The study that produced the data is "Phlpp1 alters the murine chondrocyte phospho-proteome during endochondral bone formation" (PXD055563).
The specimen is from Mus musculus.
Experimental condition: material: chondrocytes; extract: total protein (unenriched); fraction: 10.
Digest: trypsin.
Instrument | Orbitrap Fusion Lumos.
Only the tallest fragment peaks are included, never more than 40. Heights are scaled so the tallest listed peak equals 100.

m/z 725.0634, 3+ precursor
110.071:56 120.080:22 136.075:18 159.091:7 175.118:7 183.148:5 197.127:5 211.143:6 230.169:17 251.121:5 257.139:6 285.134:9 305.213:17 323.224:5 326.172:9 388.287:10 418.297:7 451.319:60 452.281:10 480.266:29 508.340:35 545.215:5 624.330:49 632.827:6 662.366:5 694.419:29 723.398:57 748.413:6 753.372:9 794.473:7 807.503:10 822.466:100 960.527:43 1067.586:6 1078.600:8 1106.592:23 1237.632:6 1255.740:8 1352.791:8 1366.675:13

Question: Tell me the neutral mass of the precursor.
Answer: 2172.168 Da; that is (m/z − 1.00728) times 3.

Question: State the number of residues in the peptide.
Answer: It has 13 residues.

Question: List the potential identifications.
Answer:
  (+304.21)-FGDVVHFMELWGK(+304.21) | 0.99

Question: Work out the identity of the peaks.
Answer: 451.319 y1, 508.340 y2, 694.419 y3, 807.503 y4, 1067.586 y6, 452.281 b1, 624.330 b3, 723.398 b4, 822.466 b5, 480.266 b6(2+), 1106.592 b7, 1237.632 b8, 1366.675 b9, 794.473 a5, 1078.600 a7, 257.139 internal HF-28, 285.134 internal HF, 545.215 internal HFME, 110.071 imm H, 120.080 imm F, 159.091 imm W, 305.213 cleaved tag

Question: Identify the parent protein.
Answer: Integrator complex subunit 9 (Ints9, Q8K114), residues 402 to 414.

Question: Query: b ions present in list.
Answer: b1, b3, b4, b5, b6, b7, b8 and b9.